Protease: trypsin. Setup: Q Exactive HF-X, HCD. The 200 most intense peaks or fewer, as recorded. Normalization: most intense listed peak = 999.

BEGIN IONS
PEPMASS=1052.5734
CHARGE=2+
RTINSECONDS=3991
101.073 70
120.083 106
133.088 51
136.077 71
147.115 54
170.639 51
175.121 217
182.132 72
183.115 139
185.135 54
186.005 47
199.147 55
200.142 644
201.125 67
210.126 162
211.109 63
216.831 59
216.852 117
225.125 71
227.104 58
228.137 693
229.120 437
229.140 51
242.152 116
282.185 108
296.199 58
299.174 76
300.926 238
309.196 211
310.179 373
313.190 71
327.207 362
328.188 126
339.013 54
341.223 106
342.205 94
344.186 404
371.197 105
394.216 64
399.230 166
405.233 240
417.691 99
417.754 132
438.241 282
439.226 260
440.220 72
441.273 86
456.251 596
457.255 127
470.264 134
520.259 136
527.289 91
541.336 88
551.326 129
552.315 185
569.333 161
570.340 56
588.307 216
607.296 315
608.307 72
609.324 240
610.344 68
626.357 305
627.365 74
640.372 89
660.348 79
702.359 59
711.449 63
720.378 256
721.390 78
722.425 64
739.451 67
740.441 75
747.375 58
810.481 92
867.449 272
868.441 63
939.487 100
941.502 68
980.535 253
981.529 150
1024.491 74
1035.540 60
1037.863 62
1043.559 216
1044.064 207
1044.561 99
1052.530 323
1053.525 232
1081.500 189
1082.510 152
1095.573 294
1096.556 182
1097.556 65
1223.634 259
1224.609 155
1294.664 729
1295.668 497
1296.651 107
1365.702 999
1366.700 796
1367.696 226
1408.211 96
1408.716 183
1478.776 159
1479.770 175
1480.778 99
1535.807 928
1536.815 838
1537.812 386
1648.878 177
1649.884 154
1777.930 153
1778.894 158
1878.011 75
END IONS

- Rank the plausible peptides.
  QVVEIGIAAQDLFLSDMVR, probability 0.99

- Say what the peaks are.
  101.073 = a1; 120.083 = imm F; 175.121 = y1; 183.115 = int(LS-H2O); 199.147 = int(VV); 200.142 = a2; 201.125 = int(LS); 210.126 = b2-H2O; 211.109 = b2-NH3; 228.137 = b2; 229.120 = int(VE); 229.140 = b2 isotope; 242.152 = int(GIA); 309.196 = b3-H2O; 310.179 = b3-NH3; 313.190 = int(GIAA); 327.207 = b3; 328.188 = int(VVE); 342.205 = int(VEI); 399.230 = int(VEIG); 405.233 = y3; 438.241 = b4-H2O; 439.226 = b4-NH3; 441.273 = int(VVEI); 456.251 = b4; 457.255 = b4 isotope; 520.259 = y4; 551.326 = b5-H2O; 552.315 = b5-NH3; 569.333 = b5; 570.340 = b5 isotope; 607.296 = y5; 609.324 = b6-NH3; 626.357 = b6; 627.365 = b6 isotope; 711.449 = a7; 720.378 = y6; 722.425 = b7-NH3; 739.451 = b7; 810.481 = b8; 867.449 = y7; 980.535 = y8; 1043.559 = p-H2O 2+; 1044.064 = p-H2O 2+ isotope; 1044.561 = p-H2O 2+ 2nd isotope; 1095.573 = y9; 1223.634 = y10; 1294.664 = y11; 1295.668 = y11 isotope; 1365.702 = y12; 1366.700 = y12 isotope; 1367.696 = y12 2nd isotope; 1478.776 = y13; 1479.770 = y13 isotope; 1480.778 = y13 2nd isotope; 1535.807 = y14; 1536.815 = y14 isotope; 1537.812 = y14 2nd isotope; 1648.878 = y15; 1649.884 = y15 isotope; 1777.930 = y16

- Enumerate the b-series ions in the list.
  b2, b3, b4, b5, b6, b7 and b8.